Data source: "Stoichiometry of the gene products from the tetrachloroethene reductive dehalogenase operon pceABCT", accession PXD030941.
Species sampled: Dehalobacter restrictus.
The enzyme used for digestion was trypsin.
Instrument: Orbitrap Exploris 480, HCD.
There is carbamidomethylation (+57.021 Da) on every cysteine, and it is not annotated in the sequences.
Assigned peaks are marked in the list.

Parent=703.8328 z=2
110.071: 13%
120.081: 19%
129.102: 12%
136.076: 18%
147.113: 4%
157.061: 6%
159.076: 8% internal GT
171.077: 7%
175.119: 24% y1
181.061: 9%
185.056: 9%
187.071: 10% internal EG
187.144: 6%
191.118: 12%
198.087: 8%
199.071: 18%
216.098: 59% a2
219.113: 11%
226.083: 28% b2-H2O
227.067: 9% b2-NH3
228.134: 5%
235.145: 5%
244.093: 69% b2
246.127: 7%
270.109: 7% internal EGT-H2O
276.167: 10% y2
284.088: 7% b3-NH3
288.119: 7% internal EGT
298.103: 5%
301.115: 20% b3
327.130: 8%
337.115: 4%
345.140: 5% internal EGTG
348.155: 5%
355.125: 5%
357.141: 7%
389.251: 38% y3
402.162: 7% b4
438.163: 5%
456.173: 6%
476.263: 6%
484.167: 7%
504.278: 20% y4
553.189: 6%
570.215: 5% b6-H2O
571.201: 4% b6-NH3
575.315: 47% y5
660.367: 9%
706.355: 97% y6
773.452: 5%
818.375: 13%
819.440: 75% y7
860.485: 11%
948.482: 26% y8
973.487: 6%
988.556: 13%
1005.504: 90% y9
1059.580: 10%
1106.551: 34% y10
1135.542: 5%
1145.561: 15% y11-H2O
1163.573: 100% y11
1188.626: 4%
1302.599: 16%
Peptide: NEGTGEIMADLTR (confidence 0.99)
Chemical formula: C56H95N17O23S; Monoisotopic mass: 1405.6507 Da; Intensity explained: 72%; Cleavages seen: 11 of 12; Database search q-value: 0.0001; Protein's organism: Dehalobacter restrictus